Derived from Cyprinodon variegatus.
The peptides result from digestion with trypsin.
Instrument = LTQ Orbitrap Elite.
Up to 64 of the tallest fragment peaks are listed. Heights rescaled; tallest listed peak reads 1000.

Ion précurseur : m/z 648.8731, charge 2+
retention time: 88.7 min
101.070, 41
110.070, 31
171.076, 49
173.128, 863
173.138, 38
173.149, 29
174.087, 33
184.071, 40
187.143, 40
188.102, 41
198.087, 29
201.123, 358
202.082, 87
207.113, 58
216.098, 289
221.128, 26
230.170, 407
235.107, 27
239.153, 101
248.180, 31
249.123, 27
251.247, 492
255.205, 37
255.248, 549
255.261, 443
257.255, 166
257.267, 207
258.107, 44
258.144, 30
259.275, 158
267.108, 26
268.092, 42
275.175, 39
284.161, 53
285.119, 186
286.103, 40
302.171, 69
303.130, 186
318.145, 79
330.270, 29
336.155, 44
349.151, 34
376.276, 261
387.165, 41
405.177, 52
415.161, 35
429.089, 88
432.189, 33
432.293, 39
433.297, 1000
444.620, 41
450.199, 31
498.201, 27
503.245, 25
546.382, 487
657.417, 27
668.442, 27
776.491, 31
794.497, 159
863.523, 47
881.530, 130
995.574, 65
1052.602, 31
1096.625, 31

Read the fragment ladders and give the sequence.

The precursor has m/z 648.8731 and charge 2+, which gives a neutral mass of 1295.732 Da.

y series read C-terminus first; origin at water plus a proton (19.018):
y1 376.276: +357.258 = K(+229.16)
y2 433.297: +57.021 = G
y3 546.382: +113.085 = L/I
y5 794.497: +248.115 = a gap (could be F + T, in either order)
y6 881.530: +87.033 = S
y7 995.574: +114.044 = N
y8 1096.625: +101.051 = T
The last y ion falls 200.11 short of MH+, which corresponds to a gap (could be L/I + S, or T + V, in either order)

Here is the b series, read from the N-terminus and starting from a proton (1.007):
b2 201.123: +200.116 = a gap (could be L/I + S, or T + V, in either order)
b3 302.171: +101.048 = T
b5 503.245: +201.074 = a gap (could be N + S, in either order)

That gives (200.116 Da)TNS(248.115 Da)LGK(+229.16); these steps do not settle the rest. Leu and Ile weigh the same, so both are written L.

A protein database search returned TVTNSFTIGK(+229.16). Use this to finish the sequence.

The gap of 200.116 is TV, calculated 200.116.
The gap of 248.115 is FT, calculated 248.116.
Total: 1295.729 Da calculated, 1295.732 Da from the precursor.

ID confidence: 99%
Annotated peaks: 173.13 a2; 174.09 int NS-CO; 184.07 int NS-H2O; 188.10 int TN-CO; 198.09 int TN-H2O; 201.12 b2; 202.08 int NS; 207.11 int SF-CO; 216.10 int TN; 221.13 int FT-CO; 230.17 cleaved tag; 235.11 int SF; 249.12 int FT; 284.16 b3-H2O; 285.12 int TNS-H2O; 302.17 b3; 303.13 int TNS; 318.15 int SFT-H2O; 336.16 int SFT; 349.15 int NSF; 376.28 y1; 433.30 y2; 450.20 int TNSF; 503.25 b5; 546.38 y3; 776.49 y5-H2O; 794.50 y5; 863.52 y6-H2O; 881.53 y6; 995.57 y7; 1096.63 y8